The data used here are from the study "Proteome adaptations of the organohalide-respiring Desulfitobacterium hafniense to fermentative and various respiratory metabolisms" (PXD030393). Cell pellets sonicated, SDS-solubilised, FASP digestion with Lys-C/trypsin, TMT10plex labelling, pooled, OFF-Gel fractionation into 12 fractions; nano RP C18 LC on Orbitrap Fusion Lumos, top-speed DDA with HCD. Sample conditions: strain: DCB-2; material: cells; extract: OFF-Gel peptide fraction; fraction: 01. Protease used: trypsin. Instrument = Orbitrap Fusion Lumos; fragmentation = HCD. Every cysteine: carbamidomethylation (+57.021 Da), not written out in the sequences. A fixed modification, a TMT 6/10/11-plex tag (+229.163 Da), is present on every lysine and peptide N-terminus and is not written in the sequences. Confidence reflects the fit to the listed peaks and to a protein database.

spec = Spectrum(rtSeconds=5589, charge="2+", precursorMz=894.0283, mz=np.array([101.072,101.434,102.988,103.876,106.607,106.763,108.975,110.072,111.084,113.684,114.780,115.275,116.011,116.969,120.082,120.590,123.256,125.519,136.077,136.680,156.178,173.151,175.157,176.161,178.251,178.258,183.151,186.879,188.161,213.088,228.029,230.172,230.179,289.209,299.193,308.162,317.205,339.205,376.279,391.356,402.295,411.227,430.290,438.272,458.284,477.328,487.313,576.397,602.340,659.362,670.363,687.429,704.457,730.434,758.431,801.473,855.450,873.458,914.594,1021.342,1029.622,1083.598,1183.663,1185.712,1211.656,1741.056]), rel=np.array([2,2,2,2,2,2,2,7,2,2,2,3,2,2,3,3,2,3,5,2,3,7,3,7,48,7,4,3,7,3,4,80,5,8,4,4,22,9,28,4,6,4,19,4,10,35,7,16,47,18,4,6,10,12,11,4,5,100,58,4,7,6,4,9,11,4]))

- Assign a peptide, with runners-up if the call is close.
  SLGN[Deamidated]GVDPLQVTK
Confidence: 0.99

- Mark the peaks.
    101.072 imm(Q)
  213.088 internal DP
  230.172 tag ion
  289.209 a1
  317.205 b1
  339.205 internal PLQ
  376.279 y1
  402.295 a2
  430.290 b2
  438.272 internal PLQV
  477.328 y2
  487.313 b3
  576.397 y3
  602.340 b4
  659.362 b5
  687.429 y4-NH3
  704.457 y4
  730.434 a6
  758.431 b6
  855.450 b7-H2O
  873.458 b7
  914.594 y6
  1029.622 y7
  1083.598 b9
  1183.663 a10
  1185.712 y9
  1211.656 b10

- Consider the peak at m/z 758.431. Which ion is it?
  The signal at m/z 758.431 is annotated b6: the first 6 residues (SLGNGV), charge 1+.

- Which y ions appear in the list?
  y1, y2, y3, y4, y6, y7 and y9.

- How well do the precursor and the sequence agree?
  m/z calculated: 894.0194. Resulting error: +10.0 ppm.